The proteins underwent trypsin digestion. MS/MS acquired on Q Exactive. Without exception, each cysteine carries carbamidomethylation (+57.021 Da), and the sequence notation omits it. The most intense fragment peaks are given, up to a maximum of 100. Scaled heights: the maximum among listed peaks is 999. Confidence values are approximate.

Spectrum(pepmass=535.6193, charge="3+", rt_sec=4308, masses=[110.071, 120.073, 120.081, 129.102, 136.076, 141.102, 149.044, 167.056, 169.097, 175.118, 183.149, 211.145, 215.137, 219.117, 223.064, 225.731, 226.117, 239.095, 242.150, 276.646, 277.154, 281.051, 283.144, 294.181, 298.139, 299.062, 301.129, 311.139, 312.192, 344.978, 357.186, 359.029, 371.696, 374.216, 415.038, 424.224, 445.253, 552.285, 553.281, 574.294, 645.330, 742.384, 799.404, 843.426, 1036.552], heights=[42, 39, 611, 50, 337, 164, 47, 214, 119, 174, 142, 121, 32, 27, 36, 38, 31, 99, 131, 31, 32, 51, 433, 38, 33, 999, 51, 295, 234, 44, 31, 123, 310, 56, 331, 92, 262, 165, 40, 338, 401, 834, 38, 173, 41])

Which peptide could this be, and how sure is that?
- FYLQPLTPAEAAQR | 0.99

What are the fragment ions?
{"y1": 175.118, "y3": 374.216, "y4": 445.253, "y5": 574.294, "y6": 645.330, "y7": 742.384, "y7++": 371.696, "y8": 843.426, "b2": 311.139, "b3": 424.224, "b4": 552.285, "y3-NH3": 357.186, "y10-NH3": 1036.552, "a2": 283.144, "internal PA-CO": 141.102, "internal PA": 169.097, "internal PL-CO": 183.149, "internal PL": 211.145, "internal LT": 215.137, "internal QP": 226.117, "internal LQ": 242.150, "internal YL": 277.154, "internal PLT-H2O": 294.181, "internal PAE": 298.139, "internal PLT": 312.192, "immonium F": 120.081, "immonium Y": 136.076}

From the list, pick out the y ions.
y1, y3, y4, y5, y6, y7 and y8.

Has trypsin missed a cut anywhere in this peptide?
Count: 0.